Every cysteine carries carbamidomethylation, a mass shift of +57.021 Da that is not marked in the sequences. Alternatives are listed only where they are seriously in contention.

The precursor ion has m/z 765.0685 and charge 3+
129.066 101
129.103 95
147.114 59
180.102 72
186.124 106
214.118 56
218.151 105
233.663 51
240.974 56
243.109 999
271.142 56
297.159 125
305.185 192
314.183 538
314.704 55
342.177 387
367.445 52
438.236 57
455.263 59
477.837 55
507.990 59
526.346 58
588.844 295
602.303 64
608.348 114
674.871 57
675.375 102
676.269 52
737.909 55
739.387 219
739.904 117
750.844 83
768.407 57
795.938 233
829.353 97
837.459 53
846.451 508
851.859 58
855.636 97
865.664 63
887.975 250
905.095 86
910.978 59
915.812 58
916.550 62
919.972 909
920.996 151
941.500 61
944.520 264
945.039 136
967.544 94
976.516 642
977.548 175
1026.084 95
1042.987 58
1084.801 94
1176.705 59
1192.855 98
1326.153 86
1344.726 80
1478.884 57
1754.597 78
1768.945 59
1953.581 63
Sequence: AGNVLM(ox)TLEGDIRLADFGVSAK (99%)
Formula: C99H165N27O33S; Precursor mass error: +2.3 ppm; Matched intensity: 68%; Bond coverage: 13 of 21
Matched peaks:
| m/z | ion |
|---|---|
| 129.07 | b2 |
| 129.10 | y1-H2O |
| 147.11 | y1 |
| 186.12 | int(NV-CO) |
| 214.12 | int(NV) |
| 218.15 | y2 |
| 243.11 | b3 |
| 271.14 | int(GNV) |
| 305.19 | y3 |
| 314.18 | a4 |
| 342.18 | b4 |
| 438.24 | b5-NH3 |
| 455.26 | b5 |
| 588.84 | y11^2 |
| 602.30 | b6 |
| 608.35 | y6 |
| 674.87 | y13^2 |
| 739.39 | y14^2 |
| 795.94 | y15^2 |
| 837.46 | y16-H2O^2 |
| 846.45 | y16^2 |
| 887.98 | y17-CH4SO^2 |
| 910.98 | y17-H2O^2 |
| 919.97 | y17^2 |
| 944.52 | y18-CH4SO^2 |
| 976.52 | y18^2 |

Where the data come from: The sample was prepared from Homo sapiens. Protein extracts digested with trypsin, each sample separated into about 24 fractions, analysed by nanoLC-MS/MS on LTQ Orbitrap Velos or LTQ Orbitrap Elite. The peptides result from digestion with trypsin. The peptide ions were fragmented by HCD.